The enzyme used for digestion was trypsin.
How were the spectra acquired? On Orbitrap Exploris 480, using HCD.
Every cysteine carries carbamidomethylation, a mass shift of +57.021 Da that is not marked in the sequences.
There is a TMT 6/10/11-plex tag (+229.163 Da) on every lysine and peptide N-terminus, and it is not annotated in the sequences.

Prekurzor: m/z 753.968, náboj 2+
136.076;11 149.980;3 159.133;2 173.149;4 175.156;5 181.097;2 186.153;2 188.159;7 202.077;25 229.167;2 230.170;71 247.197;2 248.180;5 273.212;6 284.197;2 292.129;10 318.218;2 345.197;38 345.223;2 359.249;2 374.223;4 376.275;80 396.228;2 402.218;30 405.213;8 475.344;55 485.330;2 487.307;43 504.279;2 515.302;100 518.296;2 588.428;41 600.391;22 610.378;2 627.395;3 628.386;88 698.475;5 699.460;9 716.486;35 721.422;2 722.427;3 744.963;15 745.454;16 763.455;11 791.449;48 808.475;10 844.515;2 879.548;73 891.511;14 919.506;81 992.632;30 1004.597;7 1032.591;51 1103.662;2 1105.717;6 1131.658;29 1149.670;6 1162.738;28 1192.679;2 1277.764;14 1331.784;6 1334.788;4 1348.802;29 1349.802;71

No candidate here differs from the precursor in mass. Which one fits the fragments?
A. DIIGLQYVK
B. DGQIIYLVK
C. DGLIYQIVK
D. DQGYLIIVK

The answer is C. How many b and y ions match? 8 for A, 10 for B, 16 for C and 8 for D.

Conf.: very high, 99%
Explained peaks: 376.28 [y1], 475.34 [y2], 588.43 [y3], 716.49 [y4], 879.55 [y5], 992.63 [y6], 1105.72 [y7], 1162.74 [y8], 345.20 [b1], 402.22 [b2], 515.30 [b3], 628.39 [b4], 791.45 [b5], 919.51 [b6], 1032.59 [b7], 1131.66 [b8], 359.25 [y1-NH3], 698.48 [y4-H2O], 699.46 [y4-NH3], 610.38 [b4-H2O], 374.22 [a2], 487.31 [a3], 600.39 [a4], 763.46 [a5], 891.51 [a6], 1004.60 [a7], 1103.66 [a8], 744.96 [precursor-H2O 2+], 745.45 [precursor-NH3 2+], 284.20 [int. GLI], 292.13 [int. YQ], 405.21 [int. IYQ], 504.28 [int. YQIV], 518.30 [int. LIYQ], 136.08 [Y immonium], 230.17 [cleaved tag]